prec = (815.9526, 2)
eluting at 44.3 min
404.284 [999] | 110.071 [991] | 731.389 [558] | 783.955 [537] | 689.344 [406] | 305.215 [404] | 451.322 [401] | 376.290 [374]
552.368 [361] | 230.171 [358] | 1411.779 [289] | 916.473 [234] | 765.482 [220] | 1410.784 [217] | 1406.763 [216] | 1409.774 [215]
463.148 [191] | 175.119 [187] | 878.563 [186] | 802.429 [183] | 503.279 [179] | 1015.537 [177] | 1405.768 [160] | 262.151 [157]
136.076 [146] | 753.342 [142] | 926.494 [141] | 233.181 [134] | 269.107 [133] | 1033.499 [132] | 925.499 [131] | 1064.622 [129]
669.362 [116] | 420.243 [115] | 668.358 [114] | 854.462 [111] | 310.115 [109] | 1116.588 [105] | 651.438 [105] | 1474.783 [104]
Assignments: y1 +K[+304.2071] 451.32; y2 +T 552.37; y3 +V 651.44; y4 +N 765.48; y5 +I 878.56; y7 +AD 1064.62; b4 753.34; b2-64 503.28; b4-64 689.34; b5-64 802.43; b6-64 916.47; b7-64 1015.54; b8-64 1116.59; prec-64^2 783.96; cleaved tag 305.22
Possible peptides:
* [+304.2071]-M[+15.9949]DADINVTK[+304.2071] [99%]
Mods: a TMTpro tag on the N-terminus, oxidation on M1 and a TMTpro tag on K9 | Calculated monoisotopic mass: 1629.8893 Da | Precursor error: +0.8 ppm | Matched intensity: 37% | Bonds covered: 6 of 8 | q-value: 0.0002 | Species: Homo sapiens | Neutral mass: 1629.891 Da | Order not shown by the fragments: M1-D2, A3-D4

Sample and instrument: Organism: Homo sapiens. The protease here was trypsin. The fragments were produced by HCD.